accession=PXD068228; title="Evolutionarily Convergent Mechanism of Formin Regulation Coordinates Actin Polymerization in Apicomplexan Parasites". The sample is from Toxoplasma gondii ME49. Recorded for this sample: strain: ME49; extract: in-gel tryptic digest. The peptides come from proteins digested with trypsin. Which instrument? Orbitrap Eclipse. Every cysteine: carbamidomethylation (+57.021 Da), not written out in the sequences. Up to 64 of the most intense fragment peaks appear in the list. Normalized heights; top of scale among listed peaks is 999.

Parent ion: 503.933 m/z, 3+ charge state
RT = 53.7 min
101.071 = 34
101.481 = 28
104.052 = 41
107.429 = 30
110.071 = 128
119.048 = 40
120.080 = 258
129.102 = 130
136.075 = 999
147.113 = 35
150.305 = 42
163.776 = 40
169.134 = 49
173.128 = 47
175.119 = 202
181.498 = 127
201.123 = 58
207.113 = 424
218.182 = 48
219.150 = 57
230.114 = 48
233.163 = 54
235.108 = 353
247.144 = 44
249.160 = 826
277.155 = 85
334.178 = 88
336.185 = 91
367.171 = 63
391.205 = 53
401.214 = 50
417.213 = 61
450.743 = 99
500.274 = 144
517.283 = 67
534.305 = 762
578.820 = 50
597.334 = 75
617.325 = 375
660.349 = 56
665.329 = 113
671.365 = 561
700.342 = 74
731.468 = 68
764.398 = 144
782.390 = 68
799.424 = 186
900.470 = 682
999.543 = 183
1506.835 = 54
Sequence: YISFVTQHPVYR [firm, 99%]
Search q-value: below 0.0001 | From protein: Transmembrane protein (TGME49_222300, S8GU09) | Neutral mass: 1508.777 Da | Order taken from the database: Y1-I2, S3-F4, P9-Y11
Explained peaks: 101.071 -> imm Q | 110.071 -> imm H | 120.080 -> imm F | 136.075 -> imm Y | 173.128 -> int(IS-CO) | 175.119 -> y1 | 201.123 -> int(IS) | 207.113 -> int(SF-CO) | 219.150 -> int(FV-CO) | 230.114 -> int(TQ) | 235.108 -> int(SF) | 247.144 -> int(FV) | 249.160 -> a2 | 277.155 -> b2 | 334.178 -> int(SFV) | 336.185 -> y5 2+ | 367.171 -> int(TQH) | 450.743 -> y7 2+ | 500.274 -> y8 2+ | 517.283 -> y4-NH3 | 534.305 -> y4 | 617.325 -> y10 2+ | 671.365 -> y5 | 782.390 -> y6-NH3 | 799.424 -> y6 | 900.470 -> y7 | 999.543 -> y8